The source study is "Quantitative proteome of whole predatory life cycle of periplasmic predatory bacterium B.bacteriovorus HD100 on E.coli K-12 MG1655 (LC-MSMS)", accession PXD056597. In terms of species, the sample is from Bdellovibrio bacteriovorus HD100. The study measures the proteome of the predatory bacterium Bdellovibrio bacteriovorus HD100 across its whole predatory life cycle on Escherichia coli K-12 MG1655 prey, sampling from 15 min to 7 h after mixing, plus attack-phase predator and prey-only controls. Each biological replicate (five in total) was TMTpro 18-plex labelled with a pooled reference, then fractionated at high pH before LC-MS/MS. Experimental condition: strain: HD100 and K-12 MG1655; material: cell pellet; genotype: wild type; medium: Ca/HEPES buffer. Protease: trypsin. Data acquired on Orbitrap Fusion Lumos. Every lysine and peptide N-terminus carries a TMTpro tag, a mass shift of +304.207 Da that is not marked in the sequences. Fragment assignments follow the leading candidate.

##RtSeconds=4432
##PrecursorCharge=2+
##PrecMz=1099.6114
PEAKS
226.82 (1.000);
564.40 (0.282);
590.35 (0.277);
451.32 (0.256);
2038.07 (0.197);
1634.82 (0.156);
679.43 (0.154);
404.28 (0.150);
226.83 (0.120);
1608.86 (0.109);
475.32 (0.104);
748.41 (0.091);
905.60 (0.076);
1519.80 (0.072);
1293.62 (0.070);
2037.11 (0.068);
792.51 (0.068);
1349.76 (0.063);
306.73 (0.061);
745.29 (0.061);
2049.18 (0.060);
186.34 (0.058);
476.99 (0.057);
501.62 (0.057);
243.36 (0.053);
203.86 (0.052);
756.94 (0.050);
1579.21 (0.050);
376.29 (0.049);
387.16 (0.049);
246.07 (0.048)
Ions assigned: y1 +K (451.32); y2 +L (564.40); y3 +D (679.43); y4 +L (792.51); y5 +L (905.60); y10 (1349.76); y13 +GTT (1608.86); b1 +V (404.28); b2 +A (475.32); b3 +D (590.35); b5 +GT (748.41); b11 (1293.62); b13 +LL (1519.80); b14 +D (1634.82); a1 (376.29)
Leading candidate: VADGTTGGSNELLDLK
Conf.: 99%
PTMs: only the fixed ones
Elemental formula: C82[13C]14H162N20[15N]4O33
Calculated mass: 2197.2087 Da
Precursor error: -0.2 ppm
From protein: Flagellar M-ring protein (fliF, Q6MHY0)
Taxon: Bdellovibrio bacteriovorus
Precursor neutral mass: 2197.208 Da